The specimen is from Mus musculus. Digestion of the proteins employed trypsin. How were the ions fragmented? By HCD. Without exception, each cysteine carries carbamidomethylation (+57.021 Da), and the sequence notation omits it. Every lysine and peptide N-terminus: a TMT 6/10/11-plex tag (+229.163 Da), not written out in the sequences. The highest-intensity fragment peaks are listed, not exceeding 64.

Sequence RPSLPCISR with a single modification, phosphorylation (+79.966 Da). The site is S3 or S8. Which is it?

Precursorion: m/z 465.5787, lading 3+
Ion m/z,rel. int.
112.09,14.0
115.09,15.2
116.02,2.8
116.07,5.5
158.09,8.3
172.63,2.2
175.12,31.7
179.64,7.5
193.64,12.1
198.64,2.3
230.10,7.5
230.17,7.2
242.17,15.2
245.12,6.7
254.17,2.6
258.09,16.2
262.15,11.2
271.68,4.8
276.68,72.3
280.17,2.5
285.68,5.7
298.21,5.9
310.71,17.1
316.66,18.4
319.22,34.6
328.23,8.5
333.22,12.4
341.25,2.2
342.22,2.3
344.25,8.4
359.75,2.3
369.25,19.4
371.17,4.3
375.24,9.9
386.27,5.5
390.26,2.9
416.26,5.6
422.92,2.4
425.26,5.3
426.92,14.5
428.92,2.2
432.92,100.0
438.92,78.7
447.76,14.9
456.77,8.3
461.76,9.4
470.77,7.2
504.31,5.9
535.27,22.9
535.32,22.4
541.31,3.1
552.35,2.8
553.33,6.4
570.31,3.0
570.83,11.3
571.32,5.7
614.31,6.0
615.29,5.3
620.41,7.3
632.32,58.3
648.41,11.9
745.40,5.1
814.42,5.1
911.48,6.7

Modification site S3, peptide RPS[+79.9663]LPCISR. Placement on S3 fits y5²⁺ at 316.66, y4 at 535.27 and y5 at 632.32; placement on S8 does not.

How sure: high
Matched peaks: precursor-H3PO4³⁺ (432.92), b3-H3PO4²⁺ (276.68), y5 (632.32), y1 (175.12), y4 (535.27), y5²⁺ (316.66), internal PC (258.09), b2²⁺ (242.17), imm(R-NH3) (112.09), b4-H3PO4²⁺ (333.22), b1²⁺ (193.64), y2 (262.15), y3 (375.24), b6-H3PO4²⁺ (461.76), y1-NH3 (158.09), internal PC-CO (230.10), intact tag (230.17), y8-H3PO4 (911.48), y2-NH3 (245.12), y5-H2O (614.31), b1 (386.27), y5-NH3 (615.29), y6 (745.40), y7-H3PO4 (814.42), internal LPC (371.17), b3-H3PO4 (552.35)